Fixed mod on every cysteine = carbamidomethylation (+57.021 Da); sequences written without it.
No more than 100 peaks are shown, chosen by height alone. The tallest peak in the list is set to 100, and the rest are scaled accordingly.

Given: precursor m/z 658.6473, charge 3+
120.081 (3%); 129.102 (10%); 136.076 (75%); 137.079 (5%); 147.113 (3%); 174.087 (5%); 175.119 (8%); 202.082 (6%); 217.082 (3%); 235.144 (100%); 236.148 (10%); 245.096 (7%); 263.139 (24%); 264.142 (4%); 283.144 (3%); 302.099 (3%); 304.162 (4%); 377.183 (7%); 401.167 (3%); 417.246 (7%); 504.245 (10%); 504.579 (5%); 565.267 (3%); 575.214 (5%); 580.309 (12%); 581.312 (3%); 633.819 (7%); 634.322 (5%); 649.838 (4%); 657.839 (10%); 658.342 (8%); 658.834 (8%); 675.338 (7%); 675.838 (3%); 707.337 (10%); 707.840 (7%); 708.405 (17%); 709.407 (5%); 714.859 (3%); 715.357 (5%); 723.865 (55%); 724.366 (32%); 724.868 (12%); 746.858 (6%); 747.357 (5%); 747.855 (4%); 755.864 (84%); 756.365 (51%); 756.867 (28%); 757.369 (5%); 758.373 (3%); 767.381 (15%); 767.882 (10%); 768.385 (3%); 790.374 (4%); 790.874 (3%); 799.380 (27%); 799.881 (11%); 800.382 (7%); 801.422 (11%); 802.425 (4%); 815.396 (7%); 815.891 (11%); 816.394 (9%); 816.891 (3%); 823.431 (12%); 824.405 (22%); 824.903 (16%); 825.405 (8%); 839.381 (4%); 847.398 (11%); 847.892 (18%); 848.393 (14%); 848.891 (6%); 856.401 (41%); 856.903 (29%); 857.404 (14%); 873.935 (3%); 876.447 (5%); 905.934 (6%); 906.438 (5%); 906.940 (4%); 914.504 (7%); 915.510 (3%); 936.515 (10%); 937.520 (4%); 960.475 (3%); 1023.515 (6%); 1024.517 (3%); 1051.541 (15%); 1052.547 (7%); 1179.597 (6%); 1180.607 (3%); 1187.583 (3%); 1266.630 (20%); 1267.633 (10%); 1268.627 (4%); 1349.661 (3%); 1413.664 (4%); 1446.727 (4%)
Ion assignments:
175.119	y1
304.162	y2
417.246	y3
580.309	y4
708.405	y5
823.431	y6
936.515	y7
1051.541	y8
1179.597	y9
1266.630	y10
633.819	y10^2
1413.664	y11
707.337	y11^2
755.864	y12^2
799.380	y13^2
856.401	y14^2
905.934	y15^2
263.139	b2
377.183	b3
1349.661	y11-CH4SO
675.338	y11-CH4SO^2
1446.727	y12-CH4SO
723.865	y12-CH4SO^2
746.858	y12-H2O^2
767.381	y13-CH4SO^2
790.374	y13-H2O^2
824.405	y14-CH4SO^2
847.398	y14-H2O^2
847.892	y14-NH3^2
873.935	y15-CH4SO^2
235.144	a2
174.087	NS-CO internal
202.082	NS internal
245.096	PM[Oxidation] internal
575.214	PM[Oxidation]SQD internal
136.076	Y immonium
137.079	Y immonium M+1
236.148	a2 M+1
264.142	b2 M+1
581.312	y4 M+1
634.322	y10^2 M+1
675.838	y11-CH4SO^2 M+1
707.840	y11^2 M+1
709.407	y5 M+1
724.366	y12-CH4SO^2 M+1
724.868	y12-CH4SO^2 M+2
747.357	y12-H2O^2 M+1
747.855	y12-H2O^2 M+2
756.365	y12^2 M+1
756.867	y12^2 M+2
757.369	y12^2 M+3
767.882	y13-CH4SO^2 M+1
768.385	y13-CH4SO^2 M+2
790.874	y13-H2O^2 M+1
799.881	y13^2 M+1
800.382	y13^2 M+2
824.903	y14-CH4SO^2 M+1
825.405	y14-CH4SO^2 M+2
848.393	y14-NH3^2 M+1
848.891	y14-NH3^2 M+2
856.903	y14^2 M+1
857.404	y14^2 M+2
906.438	y15^2 M+1
906.940	y15^2 M+2
937.520	y7 M+1
1052.547	y8 M+1
1180.607	y9 M+1
1267.633	y10 M+1
1268.627	y10 M+2
Match: YVNSPM[Oxidation]SQDIDKYIER, 0.99
Mods: oxidation on M6 | Elemental formula: C85H132N22O30S | Matched intensity: 86% | Measured neutral mass: 1972.920 Da | Order not shown by the fragments: none

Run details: The sample was taken from Prevotella intermedia ATCC 25611 = DSM 20706. The sample: strain: ATCC 25611. Enzyme used for proteolysis: trypsin. The spectra were recorded on Orbitrap Fusion Lumos.